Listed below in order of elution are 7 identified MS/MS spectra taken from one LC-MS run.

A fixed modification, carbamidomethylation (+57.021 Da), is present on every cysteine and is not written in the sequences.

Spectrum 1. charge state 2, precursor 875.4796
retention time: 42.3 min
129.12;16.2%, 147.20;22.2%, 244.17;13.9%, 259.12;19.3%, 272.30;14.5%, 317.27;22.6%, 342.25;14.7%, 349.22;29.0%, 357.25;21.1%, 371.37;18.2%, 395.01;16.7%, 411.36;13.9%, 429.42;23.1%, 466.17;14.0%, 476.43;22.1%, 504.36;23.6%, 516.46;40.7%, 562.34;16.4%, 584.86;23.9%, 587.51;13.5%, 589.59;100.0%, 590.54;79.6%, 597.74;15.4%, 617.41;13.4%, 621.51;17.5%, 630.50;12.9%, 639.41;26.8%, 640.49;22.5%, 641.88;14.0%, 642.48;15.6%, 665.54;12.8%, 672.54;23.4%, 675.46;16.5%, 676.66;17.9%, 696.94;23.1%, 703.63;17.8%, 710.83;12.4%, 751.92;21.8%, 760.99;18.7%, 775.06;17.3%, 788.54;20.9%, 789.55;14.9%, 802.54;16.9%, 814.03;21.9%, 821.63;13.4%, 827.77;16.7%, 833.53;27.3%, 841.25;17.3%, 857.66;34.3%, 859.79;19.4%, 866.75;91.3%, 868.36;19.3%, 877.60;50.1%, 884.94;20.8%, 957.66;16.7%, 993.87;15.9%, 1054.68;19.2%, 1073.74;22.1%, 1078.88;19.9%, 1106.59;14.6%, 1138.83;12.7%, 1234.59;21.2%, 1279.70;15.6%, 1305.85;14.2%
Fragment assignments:
317.27 y3+ +GLK
516.46 y5+ +AQ
957.66 y9+
788.54 y14++
630.50 b6+
1106.59 b10+
1234.59 b11+ +K
1305.85 b12+ +A
129.12 y1-H2O+
147.20 y1+ or a2+
866.75 prec-H2O++
Suggested sequence: SSLRGEYEALKAQGLK - 0.98
Backbone bonds with an ion: 7 of 15

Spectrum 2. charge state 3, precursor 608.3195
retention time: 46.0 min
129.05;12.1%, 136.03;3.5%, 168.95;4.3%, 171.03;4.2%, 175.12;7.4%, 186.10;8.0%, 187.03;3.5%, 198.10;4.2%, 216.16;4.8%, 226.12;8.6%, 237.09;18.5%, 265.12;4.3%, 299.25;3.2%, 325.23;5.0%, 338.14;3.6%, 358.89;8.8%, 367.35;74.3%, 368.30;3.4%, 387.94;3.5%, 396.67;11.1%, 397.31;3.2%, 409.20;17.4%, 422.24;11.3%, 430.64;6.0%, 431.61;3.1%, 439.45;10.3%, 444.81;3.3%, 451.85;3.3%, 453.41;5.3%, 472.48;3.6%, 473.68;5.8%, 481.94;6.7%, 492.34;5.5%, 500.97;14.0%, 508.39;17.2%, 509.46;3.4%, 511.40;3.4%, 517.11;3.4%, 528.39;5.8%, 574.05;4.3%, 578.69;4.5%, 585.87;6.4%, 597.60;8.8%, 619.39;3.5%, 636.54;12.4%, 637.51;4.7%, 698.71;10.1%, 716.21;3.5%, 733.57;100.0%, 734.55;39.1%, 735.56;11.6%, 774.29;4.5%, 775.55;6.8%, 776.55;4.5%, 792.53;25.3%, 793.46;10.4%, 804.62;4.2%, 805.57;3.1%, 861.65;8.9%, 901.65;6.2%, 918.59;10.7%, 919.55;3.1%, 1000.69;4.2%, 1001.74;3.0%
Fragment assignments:
175.12 y1+ +R
338.14 y2+ +Y
409.20 y3+ +A
508.39 y4+ +V
636.54 y5+ +Q
733.57 y6+ +P
367.35 y6++
918.59 y8+ +GQ
716.21 y13++
265.12 b2+ +TY
492.34 b4+ +KV
792.53 b7+ +DAN
396.67 b7++
453.41 b8++ +I
481.94 b9++ +G
619.39 y5-NH3+
775.55 b7-NH3+
237.09 a2+
861.65 y7+ or y15++
509.46 y4+ isotope
637.51 y5+ isotope
734.55 y6+ isotope
793.46 b7+ isotope
919.55 y8+ isotope
Suggested sequence: TYKVDANIGQPQVAYR - 0.99
Backbone bonds with an ion: 12 of 15; Source protein: Elongation factor G (fusA, A9W4P8); Residues: 468-483; Protein's organism: Methylorubrum extorquens

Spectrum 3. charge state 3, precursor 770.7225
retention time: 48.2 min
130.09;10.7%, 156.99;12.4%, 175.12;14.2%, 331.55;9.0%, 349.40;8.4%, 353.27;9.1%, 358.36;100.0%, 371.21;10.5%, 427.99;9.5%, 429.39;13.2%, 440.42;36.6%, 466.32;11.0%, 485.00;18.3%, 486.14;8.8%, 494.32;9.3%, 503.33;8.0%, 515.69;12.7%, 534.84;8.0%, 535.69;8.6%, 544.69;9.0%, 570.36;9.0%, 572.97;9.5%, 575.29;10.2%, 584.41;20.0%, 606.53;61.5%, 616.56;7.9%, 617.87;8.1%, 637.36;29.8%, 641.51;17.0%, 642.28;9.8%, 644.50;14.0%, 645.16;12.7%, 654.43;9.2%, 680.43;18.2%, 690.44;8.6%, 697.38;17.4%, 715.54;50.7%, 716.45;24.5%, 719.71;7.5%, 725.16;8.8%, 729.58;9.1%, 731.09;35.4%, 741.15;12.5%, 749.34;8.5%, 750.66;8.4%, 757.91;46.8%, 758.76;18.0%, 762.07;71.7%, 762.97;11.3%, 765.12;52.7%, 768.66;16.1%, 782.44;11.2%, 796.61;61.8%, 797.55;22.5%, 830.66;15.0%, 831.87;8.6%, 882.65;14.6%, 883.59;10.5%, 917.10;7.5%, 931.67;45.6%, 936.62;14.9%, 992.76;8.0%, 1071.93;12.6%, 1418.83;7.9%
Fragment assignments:
175.12 y1+ +R
503.33 y4+ +EAK
715.54 y6+ +PD
358.36 y6++
830.66 y7+ +D
931.67 y8+ +T
466.32 y8++
544.69 y10++ +GV
572.97 y11++ +G
637.36 y12++ +E
757.91 y15++ +PGS
992.76 y19++
440.42 b4+
349.40 b6++ +PC
796.61 b7+ +V
690.44 b14++
741.15 b15++ +T
768.66 a7+
697.38 b6+ or y6-H2O+
765.12 prec-H2O+++
716.45 y6+ isotope
797.55 b7+ isotope
Suggested sequence: RLGIPCVPGSEGGVTDPDEAKR - 0.99
Backbone bonds with an ion: 12 of 21; Source protein: Biotin carboxylase (accC, A0A1S1P342); Residues: 125-146; Protein's organism: Methylorubrum extorquens

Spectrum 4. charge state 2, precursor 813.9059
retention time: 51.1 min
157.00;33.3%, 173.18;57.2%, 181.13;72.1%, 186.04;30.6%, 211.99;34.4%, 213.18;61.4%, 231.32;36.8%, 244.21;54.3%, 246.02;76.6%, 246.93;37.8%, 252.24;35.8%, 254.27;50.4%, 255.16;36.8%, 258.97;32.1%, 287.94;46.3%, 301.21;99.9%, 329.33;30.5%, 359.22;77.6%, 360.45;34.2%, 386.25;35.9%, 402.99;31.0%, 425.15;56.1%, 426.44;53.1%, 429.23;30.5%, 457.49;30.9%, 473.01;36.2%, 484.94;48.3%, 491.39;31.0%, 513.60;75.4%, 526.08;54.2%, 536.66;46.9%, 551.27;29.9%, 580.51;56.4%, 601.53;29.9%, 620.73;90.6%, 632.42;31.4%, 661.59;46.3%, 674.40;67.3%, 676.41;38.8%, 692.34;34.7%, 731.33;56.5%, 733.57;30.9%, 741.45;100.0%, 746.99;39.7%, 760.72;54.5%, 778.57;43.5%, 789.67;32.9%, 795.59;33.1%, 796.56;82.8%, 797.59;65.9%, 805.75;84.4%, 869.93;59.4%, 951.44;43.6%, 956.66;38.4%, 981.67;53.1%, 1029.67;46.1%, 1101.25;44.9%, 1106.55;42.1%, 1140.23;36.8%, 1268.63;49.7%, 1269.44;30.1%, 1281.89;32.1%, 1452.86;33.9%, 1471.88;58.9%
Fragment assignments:
246.02 y2+ +AR
359.22 y3+ +L
731.33 y6+ +WAD
551.27 y10++
601.53 y11++ +V
254.27 b2+ +RP
1268.63 b12+
1452.86 b14+ +LA
1269.44 b12+ isotope
Suggested sequence: RPGDVGEQGWADLAR - 0.90
Backbone bonds with an ion: 7 of 14

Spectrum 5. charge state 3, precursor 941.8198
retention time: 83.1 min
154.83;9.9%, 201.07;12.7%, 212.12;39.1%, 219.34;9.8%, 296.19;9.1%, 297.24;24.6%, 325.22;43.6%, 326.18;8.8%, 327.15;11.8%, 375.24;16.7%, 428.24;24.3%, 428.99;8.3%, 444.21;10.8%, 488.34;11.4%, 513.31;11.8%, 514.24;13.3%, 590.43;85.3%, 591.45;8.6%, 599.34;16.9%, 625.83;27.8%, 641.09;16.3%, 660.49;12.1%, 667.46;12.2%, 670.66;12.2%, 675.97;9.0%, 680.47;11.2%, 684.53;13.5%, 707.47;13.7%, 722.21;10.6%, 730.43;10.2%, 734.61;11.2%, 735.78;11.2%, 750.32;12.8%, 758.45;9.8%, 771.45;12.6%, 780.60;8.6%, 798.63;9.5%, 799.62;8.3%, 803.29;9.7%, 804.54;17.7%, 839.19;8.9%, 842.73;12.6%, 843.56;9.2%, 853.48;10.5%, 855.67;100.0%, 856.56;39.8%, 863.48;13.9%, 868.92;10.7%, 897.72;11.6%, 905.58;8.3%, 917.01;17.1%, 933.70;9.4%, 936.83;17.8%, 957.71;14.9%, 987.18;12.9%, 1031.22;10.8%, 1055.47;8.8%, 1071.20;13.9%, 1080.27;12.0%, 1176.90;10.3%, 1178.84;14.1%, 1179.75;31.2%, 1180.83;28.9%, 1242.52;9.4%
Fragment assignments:
513.31 y5+
758.45 y8+ +GGM
855.67 y9+ +P
1179.75 y13+
590.43 y13++
1242.52 y27++
488.34 b4+
957.71 b9+
297.24 y3-H2O+
798.63 b7-NH3+
684.53 b6-H2O+ or y7-NH3+
856.56 y9+ isotope
1180.83 y13+ isotope
Suggested sequence: LLNM[Oxidation]LTLAAASDQTGGAPGGLPGGMPTPAK - 0.90
Backbone bonds with an ion: 7 of 29

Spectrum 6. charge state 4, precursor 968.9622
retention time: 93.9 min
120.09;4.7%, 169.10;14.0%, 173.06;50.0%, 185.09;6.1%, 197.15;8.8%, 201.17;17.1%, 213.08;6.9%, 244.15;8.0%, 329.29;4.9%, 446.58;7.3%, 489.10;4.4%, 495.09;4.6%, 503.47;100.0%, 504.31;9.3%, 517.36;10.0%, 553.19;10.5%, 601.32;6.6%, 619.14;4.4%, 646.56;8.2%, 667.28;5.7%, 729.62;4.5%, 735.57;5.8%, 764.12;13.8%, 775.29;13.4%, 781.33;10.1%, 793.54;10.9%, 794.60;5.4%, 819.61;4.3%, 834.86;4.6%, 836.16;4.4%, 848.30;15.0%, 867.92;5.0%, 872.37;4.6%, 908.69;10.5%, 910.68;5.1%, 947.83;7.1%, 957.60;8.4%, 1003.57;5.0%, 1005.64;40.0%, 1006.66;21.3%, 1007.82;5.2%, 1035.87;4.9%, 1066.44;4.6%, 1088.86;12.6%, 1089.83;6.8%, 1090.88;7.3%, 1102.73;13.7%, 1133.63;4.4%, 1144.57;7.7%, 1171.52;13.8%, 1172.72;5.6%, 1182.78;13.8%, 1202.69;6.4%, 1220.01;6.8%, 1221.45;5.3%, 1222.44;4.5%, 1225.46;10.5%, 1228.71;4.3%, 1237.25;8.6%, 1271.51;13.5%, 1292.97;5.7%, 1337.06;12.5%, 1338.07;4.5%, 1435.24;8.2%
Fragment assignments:
517.36 y5+
646.56 y6+ +E
793.54 y7+ +F
908.69 y8+ +D
1005.64 y9+ +P
503.47 y9++
553.19 y10++ +V
601.32 y11++ +P
867.92 y16++
1102.73 y20++
1228.71 y22++ +HD
1292.97 y24++ +AG
201.17 b2+ +TV
329.29 b3+ +Q
1271.51 b24++
1337.06 b25++ +M
244.15 y2-H2O+
173.06 a2+
120.09 imm(F)
794.60 y7+ isotope
1006.66 y9+ isotope
Suggested sequence: TVQDCAILLGSMAGHDPRDTTSVDMPVPDFEAAISR - 0.90
Backbone bonds with an ion: 14 of 35; Source protein: Glutamyl-tRNA(Gln) amidotransferase subunit A (gatA, A9W748); Residues: 223-258; Protein's organism: Methylorubrum extorquens

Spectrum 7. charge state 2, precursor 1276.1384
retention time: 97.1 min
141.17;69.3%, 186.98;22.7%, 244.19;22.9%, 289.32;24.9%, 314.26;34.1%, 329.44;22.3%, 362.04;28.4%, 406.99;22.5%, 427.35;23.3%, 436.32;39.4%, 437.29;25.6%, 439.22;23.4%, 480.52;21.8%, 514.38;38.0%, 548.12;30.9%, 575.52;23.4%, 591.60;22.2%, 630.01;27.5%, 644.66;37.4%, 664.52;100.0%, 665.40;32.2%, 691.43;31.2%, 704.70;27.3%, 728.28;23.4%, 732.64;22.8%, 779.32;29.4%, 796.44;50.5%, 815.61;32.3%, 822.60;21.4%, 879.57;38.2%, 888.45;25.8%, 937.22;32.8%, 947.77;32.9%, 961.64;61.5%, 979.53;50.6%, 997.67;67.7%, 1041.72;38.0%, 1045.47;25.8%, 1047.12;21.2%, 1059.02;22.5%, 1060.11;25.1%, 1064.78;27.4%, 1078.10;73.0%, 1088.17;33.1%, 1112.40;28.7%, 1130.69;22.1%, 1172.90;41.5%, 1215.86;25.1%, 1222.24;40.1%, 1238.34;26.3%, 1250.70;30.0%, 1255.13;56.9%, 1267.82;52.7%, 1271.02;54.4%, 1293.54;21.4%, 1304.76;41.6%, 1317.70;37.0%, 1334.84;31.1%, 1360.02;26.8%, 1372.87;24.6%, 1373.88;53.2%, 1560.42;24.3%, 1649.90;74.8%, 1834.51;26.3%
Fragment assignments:
289.32 y2+ +NR
436.32 y3+ +F
664.52 y5+ +PM
879.57 y7+ +NT
1372.87 y12+
732.64 b7+
815.61 b8-H2O+
704.70 a7+
665.40 y5+ isotope
Suggested sequence: ILEGYGVTECGPVLALNTPMFNR - 0.90
Backbone bonds with an ion: 6 of 22

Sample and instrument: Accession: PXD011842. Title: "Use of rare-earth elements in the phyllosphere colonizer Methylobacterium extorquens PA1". Origin (species): Methylorubrum extorquens PA1. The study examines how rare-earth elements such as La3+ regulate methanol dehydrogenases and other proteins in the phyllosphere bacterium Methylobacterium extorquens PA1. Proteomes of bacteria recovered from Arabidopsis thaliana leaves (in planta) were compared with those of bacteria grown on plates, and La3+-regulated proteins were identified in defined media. The protease here was trypsin. Instrument: Orbitrap Fusion (fragmentation by HCD). Fragment tolerance: 0.5 m/z.